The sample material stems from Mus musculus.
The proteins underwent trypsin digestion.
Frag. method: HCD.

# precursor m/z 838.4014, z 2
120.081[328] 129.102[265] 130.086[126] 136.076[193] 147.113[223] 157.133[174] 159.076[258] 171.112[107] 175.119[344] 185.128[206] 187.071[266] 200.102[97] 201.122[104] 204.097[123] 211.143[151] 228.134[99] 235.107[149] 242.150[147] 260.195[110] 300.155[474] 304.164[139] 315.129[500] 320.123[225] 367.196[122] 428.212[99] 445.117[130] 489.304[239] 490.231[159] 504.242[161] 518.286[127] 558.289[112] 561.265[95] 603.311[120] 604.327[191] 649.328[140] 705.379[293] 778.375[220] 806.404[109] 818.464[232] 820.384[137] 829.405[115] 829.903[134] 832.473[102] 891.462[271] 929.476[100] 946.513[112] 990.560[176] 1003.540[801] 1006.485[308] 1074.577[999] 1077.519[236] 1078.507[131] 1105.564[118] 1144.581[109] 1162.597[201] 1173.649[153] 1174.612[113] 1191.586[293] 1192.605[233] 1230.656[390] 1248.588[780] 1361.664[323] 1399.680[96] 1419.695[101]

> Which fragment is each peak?
159.076 a_2
175.119 y_1
187.071 b_2
300.155 internal ADI
304.164 y_2
315.129 b_3
428.212 b_4
518.286 y_4
649.328 y_5
778.375 y_6
829.405 p-H2O^2
829.903 p-NH3^2
891.462 y_7
1006.485 y_8
1077.519 y_9
1191.586 y_10
1248.588 y_11
1361.664 y_12

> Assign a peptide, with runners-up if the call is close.
DAQLGNADIEMTLER
Posterior probability: 99%